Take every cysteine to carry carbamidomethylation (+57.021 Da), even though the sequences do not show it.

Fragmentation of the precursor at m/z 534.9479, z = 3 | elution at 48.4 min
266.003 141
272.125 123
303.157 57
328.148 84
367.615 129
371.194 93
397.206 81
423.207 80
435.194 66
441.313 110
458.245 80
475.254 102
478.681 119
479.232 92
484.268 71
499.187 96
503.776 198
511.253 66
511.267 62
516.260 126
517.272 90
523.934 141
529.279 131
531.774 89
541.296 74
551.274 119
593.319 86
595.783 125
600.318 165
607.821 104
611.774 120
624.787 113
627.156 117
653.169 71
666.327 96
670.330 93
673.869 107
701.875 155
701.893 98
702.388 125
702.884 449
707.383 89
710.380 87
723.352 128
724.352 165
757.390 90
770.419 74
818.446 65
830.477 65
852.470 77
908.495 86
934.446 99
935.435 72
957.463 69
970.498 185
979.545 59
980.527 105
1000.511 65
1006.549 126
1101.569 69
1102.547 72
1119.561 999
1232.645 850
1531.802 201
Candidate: AEGLIGKDWVHYSK (0.99)
Modifications: none
Chemical formula: C74H111N19O21
Share of listed intensity explained: 43%
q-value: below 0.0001
Protein match: Peptidoglycan-binding LysM (Fjoh_0246, A5FND2)
Protein's organism: Flavobacterium johnsoniae
Measured neutral mass: 1601.822 Da
Order taken from the database: G3-L4, D8-W9, V10-H11, Y12-K14
Marked peaks:
371.194 → b4
397.206 → y3
484.268 → b5
511.267 → y13(3+)
516.260 → y4-H2O
529.279 → precursor-NH3(3+)
531.774 → y8(2+)
541.296 → b6
551.274 → y9-H2O(2+)
607.821 → y10-H2O(2+)
701.875 → y12(2+)
757.390 → y13-H2O(2+)
934.446 → y7
970.498 → b9
1101.569 → y9-H2O
1102.547 → y9-NH3
1119.561 → y9
1232.645 → y10
1531.802 → y13

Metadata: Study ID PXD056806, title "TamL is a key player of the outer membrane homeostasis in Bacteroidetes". Sample species: Flavobacterium johnsoniae. Conditions of this sample: medium: CYE medium. The enzyme used for digestion was trypsin. MS used: timsTOF Pro.